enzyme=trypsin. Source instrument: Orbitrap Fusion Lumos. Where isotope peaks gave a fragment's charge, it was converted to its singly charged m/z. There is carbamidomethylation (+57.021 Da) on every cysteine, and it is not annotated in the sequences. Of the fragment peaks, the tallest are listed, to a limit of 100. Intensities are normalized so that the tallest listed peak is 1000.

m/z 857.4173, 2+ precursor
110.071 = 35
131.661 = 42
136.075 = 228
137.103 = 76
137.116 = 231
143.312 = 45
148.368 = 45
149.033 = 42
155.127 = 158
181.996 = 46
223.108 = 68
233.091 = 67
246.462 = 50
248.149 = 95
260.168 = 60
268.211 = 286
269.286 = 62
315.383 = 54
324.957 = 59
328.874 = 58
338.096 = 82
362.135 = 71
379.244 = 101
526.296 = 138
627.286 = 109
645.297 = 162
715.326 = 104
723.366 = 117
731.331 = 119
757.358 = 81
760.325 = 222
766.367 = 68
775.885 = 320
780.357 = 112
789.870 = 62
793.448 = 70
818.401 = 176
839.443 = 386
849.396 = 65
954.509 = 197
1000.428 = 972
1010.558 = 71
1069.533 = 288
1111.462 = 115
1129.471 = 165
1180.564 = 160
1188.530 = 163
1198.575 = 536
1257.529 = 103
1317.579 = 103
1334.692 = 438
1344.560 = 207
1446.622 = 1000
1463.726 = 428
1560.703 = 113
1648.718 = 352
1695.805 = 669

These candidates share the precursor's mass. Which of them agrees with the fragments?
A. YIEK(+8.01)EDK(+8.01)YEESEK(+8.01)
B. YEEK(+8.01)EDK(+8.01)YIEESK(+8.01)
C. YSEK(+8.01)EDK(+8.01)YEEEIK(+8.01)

Selected: C, YSEK(+8.01)EDK(+8.01)YEEEIK(+8.01). A count of matched b and y ions gives 3 for A, 3 for B and 16 for C.

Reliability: almost certain
Fragment annotation: 136.08 immonium Y, 137.12 y1-H2O, 155.13 y1, 223.11 a2, 233.09 b2-H2O, 268.21 y2, 362.14 b3-H2O, 379.24 y3-H2O, 526.30 y4, 627.29 b5-H2O, 645.30 b5, 723.37 y11-H2O++, 760.33 b6, 775.89 y12++, 780.36 b12++, 818.40 y6, 954.51 y7, 1069.53 y8, 1180.56 y9-H2O, 1188.53 b9, 1198.58 y9, 1317.58 b10, 1334.69 y10, 1446.62 b11, 1463.73 y11